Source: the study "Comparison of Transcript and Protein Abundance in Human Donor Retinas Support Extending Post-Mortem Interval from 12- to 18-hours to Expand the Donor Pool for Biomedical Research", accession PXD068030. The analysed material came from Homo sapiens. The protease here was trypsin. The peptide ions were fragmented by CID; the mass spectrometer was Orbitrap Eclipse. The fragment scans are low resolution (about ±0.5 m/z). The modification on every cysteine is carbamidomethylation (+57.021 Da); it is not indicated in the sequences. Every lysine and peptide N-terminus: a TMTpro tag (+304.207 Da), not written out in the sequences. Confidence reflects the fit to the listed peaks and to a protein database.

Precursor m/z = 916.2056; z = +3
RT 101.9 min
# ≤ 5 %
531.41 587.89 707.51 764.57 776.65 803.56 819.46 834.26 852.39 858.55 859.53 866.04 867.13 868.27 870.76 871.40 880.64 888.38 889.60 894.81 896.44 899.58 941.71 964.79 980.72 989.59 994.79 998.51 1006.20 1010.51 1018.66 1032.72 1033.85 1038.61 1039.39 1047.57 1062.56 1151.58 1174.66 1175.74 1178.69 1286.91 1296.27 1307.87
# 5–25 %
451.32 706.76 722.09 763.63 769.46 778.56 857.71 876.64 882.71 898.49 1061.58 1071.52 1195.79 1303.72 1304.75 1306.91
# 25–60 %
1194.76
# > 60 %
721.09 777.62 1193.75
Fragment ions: 721.09 = b10 2+, 769.46 = y7, 777.62 = b11 2+, 819.46 = b5, 989.59 = b15 2+, 1061.58 = b7, 1062.56 = b7 isotope, 1174.66 = b8, 1193.75 = y11, 1194.76 = y11 isotope, 1303.72 = b9, 1304.75 = b9 isotope, 1306.91 = y12, 1307.87 = y12 isotope
Possible identities:
1. ITENGLEIEHIPITLPIIASLR - 90%
Chemical formula: C119[13C]7H213N29[15N]2O36
Calculated monoisotopic mass: 2745.5965 Da
Bond coverage: 7 of 21
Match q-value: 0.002
Protein match: Protein C3orf33 (C3orf33, Q6P1S2)
Position in protein: 86-107
Protein's organism: Homo sapiens
Observed mass: 2745.595 Da
Order not fixed by the main ion series: I1-G5, L6-E7, P12-L15, P16-R22